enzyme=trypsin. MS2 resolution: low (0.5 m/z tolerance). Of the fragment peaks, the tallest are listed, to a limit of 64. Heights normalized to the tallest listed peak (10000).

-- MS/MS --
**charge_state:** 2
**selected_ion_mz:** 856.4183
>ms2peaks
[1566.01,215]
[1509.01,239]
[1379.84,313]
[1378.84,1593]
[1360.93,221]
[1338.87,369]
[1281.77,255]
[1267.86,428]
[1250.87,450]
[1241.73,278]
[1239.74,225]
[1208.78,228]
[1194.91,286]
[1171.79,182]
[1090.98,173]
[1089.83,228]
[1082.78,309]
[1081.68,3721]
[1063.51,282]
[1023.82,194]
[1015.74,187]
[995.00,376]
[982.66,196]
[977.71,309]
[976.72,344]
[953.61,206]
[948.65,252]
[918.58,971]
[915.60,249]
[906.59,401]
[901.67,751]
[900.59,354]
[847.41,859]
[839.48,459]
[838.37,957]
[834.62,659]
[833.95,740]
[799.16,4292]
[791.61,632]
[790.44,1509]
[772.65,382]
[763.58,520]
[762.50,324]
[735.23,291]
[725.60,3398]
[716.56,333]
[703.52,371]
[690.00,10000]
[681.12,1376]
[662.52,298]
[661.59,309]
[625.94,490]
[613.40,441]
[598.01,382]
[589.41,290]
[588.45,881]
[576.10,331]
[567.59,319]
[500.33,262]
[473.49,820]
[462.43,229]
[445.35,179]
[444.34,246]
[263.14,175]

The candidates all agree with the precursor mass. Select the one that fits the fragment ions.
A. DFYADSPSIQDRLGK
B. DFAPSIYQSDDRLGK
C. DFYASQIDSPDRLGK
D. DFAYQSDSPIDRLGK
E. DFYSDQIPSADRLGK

DFAPSIYQSDDRLGK, candidate B. Counting the matched b and y ions gives 9 for A, 17 for B, 11 for C, 11 for D and 8 for E.

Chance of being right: 0.99
Annotated peaks: 263.14 b2; 473.49 y4; 500.33 b5-18; 588.45 y5; 589.41 y5 iso1; 598.01 y10^2; 613.40 b6-18; 681.12 y12-18^2; 690.00 y12^2; 703.52 y6; 725.60 y13^2; 772.65 y7-18; 790.44 y7; 791.61 y7 iso1; 799.16 y14^2; 847.41 precursor-18^2; 900.59 y8-18; 918.58 y8; 1081.68 y9; 1082.78 y9 iso1; 1239.74 b11; 1281.77 y11; 1360.93 y12-18; 1378.84 y12; 1379.84 y12 iso1